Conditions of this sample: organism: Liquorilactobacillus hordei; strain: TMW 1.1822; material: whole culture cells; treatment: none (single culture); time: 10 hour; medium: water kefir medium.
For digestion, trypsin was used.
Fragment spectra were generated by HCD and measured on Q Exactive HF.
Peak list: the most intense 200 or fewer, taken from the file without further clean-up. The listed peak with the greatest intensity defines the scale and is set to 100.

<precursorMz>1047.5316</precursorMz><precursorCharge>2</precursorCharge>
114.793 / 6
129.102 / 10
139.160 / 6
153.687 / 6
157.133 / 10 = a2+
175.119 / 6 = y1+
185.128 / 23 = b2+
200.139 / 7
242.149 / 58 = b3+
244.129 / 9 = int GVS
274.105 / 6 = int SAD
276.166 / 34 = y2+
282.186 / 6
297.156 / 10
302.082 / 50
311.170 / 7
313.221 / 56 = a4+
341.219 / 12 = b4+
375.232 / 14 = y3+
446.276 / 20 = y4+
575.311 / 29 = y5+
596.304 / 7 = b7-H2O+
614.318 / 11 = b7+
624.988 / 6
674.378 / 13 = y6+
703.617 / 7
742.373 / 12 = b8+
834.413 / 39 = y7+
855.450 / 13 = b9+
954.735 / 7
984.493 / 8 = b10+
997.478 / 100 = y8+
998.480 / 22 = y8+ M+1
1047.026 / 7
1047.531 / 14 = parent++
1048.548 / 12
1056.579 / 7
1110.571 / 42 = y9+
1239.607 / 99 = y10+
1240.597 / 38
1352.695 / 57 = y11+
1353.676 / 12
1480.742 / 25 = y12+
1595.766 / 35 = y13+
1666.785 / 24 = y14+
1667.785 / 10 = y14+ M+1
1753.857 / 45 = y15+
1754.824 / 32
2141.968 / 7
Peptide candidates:
- IAGVSADQLEIYC[Carbamidomethyl]VEAVTR - 0.99
Molecular formula: C90H148N24O31S | Theoretical neutral mass: 2093.0463 Da | Explained intensity: 78% | From protein: FAD-dependent oxidoreductase (BSQ49_11245, A0A3Q8CZB4) | Protein positions: 180-198 | Protein's organism: Liquorilactobacillus hordei | Order not fixed by the main ion series: I1-A2